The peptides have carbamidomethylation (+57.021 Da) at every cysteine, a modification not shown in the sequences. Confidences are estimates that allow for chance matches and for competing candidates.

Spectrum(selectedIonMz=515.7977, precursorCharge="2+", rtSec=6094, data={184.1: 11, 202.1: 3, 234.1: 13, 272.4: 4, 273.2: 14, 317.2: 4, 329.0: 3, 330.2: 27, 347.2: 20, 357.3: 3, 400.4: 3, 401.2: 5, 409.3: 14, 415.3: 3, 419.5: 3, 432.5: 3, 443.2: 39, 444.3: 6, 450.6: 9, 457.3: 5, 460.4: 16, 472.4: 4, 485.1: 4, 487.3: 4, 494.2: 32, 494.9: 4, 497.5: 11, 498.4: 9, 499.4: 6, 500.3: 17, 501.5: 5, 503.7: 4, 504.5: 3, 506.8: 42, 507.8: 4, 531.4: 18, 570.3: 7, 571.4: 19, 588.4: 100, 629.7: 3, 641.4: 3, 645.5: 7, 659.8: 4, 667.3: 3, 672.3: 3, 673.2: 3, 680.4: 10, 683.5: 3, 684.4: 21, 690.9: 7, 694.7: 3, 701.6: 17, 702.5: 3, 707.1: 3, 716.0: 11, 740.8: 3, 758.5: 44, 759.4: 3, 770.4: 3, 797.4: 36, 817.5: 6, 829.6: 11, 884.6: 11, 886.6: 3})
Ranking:
* (+43.01)-SAAGLGAILSK (prob. 90%)
Modified residues: carbamylation on the N-terminus
Molecular formula: C44H79N13O15
Monoisotopic mass: 1029.5819 Da
Precursor mass error: -1.0 ppm
Bond coverage: 9 of 10
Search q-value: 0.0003
Taxon: Bacillus subtilis
Measured neutral mass: 1029.581 Da
Order not fixed by the main ion series: S1-A2
Fragment matches: 234.1 is y2 +SK, 347.2 is y3 +L, 460.4 is y4 +I, 531.4 is y5 +A, 588.4 is y6 +G, 701.6 is y7 +L, 758.5 is y8 +G, 829.6 is y9 +A, 202.1 is b2 +(+43.01)-SA, 273.2 is b3 +A, 330.2 is b4 +G, 443.2 is b5 +L, 500.3 is b6 +G, 684.4 is b8 +AI, 797.4 is b9 +L, 884.6 is b10 +S, 570.3 is y6-H2O, 683.5 is y7-H2O, 184.1 is b2-H2O, 571.4 is b7 or y6-NH3, 506.8 is p-H2O^2, 444.3 is b5 isotope, 501.5 is b6 isotope, 702.5 is y7 isotope, 759.4 is y8 isotope

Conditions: The sample derives from Bacillus subtilis subsp. subtilis str. 168. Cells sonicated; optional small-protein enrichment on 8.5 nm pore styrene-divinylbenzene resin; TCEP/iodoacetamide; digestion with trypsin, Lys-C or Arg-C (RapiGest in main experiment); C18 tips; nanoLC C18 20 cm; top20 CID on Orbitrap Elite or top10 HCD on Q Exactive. Conditions of this sample: strain: 168 trp+; material: cells; extract: Lys-C digest; method: LTQ Orbitrap Elite, CID. The digest was prepared with trypsin. Precursors were fragmented using CID. The fragment scans are low resolution (about ±0.5 m/z).